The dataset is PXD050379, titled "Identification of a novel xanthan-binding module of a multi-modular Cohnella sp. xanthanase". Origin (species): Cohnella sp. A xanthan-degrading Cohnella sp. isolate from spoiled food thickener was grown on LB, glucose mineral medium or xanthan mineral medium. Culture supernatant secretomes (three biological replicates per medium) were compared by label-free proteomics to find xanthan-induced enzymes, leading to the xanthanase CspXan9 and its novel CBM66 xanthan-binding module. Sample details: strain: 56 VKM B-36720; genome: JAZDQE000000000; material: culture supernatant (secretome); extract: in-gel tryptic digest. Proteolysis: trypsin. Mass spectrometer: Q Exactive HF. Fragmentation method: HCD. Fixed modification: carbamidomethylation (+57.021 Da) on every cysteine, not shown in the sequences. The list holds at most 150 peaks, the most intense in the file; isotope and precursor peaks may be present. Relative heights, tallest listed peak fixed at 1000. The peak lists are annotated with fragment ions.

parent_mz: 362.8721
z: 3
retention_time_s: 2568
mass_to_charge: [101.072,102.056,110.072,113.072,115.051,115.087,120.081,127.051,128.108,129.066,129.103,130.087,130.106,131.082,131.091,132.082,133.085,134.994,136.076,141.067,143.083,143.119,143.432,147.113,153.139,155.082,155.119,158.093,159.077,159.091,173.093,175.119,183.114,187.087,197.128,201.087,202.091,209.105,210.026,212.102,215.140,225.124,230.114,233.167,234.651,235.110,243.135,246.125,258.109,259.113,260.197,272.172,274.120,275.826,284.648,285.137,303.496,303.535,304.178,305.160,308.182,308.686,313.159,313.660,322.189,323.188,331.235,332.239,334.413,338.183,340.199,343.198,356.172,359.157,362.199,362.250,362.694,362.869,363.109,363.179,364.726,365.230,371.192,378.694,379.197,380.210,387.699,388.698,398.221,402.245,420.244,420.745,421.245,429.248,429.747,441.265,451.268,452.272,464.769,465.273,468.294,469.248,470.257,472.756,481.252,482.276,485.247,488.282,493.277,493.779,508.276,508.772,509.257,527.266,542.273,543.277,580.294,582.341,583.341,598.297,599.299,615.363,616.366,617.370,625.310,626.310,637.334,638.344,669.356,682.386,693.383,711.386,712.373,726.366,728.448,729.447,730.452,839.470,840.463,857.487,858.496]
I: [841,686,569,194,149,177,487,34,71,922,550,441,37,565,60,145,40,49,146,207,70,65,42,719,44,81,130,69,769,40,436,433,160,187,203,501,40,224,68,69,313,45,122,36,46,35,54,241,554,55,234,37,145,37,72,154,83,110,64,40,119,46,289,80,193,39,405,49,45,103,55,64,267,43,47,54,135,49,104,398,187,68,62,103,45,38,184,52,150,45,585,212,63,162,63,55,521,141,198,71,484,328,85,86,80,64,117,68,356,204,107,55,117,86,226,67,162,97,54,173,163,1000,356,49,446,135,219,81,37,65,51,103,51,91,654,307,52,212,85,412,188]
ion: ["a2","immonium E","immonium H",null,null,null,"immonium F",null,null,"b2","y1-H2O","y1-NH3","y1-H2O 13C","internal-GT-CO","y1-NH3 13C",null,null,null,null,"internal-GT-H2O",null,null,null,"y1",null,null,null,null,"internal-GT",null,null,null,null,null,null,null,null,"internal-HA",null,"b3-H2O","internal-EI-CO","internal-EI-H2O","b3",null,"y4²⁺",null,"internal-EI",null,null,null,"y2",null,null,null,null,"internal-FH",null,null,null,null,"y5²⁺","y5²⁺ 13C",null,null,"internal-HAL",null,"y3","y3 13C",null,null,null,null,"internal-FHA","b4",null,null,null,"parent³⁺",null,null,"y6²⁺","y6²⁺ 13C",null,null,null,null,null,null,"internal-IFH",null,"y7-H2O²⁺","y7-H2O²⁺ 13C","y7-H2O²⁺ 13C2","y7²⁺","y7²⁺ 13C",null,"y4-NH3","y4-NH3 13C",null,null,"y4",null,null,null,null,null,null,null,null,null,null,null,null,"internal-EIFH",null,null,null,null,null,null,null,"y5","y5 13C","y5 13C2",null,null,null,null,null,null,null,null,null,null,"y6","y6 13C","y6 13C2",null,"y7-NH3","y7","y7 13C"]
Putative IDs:
1. AGTEIFHALK 99%
Chemical formula: C50H79N13O14
Calculated monoisotopic mass: 1085.5869 Da
Mass error: +6.9 ppm
Share of listed intensity explained: 57%
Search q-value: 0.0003
Source protein: Enolase (eno, A0A3D9I6S3)
Location: 181-190
Measured neutral mass: 1085.594 Da